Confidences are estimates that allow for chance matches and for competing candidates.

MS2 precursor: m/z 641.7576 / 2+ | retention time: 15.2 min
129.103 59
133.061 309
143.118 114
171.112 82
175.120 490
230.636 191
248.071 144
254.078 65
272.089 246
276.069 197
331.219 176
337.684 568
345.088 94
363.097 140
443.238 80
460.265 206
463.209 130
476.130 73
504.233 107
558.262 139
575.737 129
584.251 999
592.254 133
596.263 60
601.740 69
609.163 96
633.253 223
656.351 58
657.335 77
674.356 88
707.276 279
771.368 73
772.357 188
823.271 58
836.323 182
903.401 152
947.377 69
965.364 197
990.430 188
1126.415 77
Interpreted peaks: y1 (175.120), y2 (331.219), y3 (460.265), y5 (674.356), y5++ (337.684), y8++ (504.233), y9++ (584.251), b2 (276.069), b3 (363.097), b5 (609.163), b7 (823.271), y3-NH3 (443.238), y4-NH3 (558.262), y5-H2O (656.351), y5-NH3 (657.335), y6-H2O (771.368), y6-NH3 (772.357), y7-NH3 (903.401), y8-NH3 (990.430), y9-NH3++ (575.737), b3-H2O (345.088), b4-H2O (476.130), a2 (248.071), precursor-NH3++ (633.253)
Possible peptides:
1. DC(cam)SMDVDERR 0.99
Modified residues: carbamidomethylation on C2
Calculated monoisotopic mass: 1281.5078 Da
Precursor error: -5.6 ppm
Explained intensity: 68%
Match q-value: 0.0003
Observed mass: 1281.501 Da
Residues the ladder does not order: M4-D5, V6-D7

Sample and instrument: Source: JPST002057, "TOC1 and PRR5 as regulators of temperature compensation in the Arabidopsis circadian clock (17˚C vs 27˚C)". The sample is from Arabidopsis thaliana. Enzyme: trypsin. Peptides were fragmented with HCD and the spectra were recorded on Orbitrap Exploris 480.